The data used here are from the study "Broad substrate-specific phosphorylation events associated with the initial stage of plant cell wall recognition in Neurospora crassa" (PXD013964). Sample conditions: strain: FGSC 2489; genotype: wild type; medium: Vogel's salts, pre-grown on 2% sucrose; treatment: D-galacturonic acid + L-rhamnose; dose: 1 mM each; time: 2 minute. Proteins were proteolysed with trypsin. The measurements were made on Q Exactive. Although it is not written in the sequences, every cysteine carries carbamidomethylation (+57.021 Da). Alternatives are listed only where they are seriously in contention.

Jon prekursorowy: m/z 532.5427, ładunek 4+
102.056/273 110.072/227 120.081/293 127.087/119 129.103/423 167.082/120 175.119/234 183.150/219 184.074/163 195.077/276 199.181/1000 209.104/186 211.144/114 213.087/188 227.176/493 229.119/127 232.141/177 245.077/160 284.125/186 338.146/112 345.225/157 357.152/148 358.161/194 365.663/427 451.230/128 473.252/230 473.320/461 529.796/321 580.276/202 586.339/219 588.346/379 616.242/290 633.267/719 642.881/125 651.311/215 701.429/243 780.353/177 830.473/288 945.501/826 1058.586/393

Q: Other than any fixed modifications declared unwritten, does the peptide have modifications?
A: No modification to report.

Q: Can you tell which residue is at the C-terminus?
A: R = arginine.

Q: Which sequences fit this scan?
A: {"CKTENPLILIDEIDKIGR": 0.99}

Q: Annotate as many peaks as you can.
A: Imm-E (102.06), y1+ (175.12), int(PL-CO) (183.15), int(LI-CO) (199.18), int(PL) (211.14), int(LI) (227.18), int(ID) (229.12), y2+ (232.14), int(DE) (245.08), y3+ (345.23), b6-NH3++ (357.15), int(IDE) (358.16), b6++ (365.66), y8++ (473.25), y4+ (473.32), y9++ (529.80), y10++ (586.34), y5+ (588.35), b5-NH3+ (616.24), b5+ (633.27), y11++ (642.88), y6+ (701.43), y7+ (830.47), y8+ (945.50), y9+ (1058.59)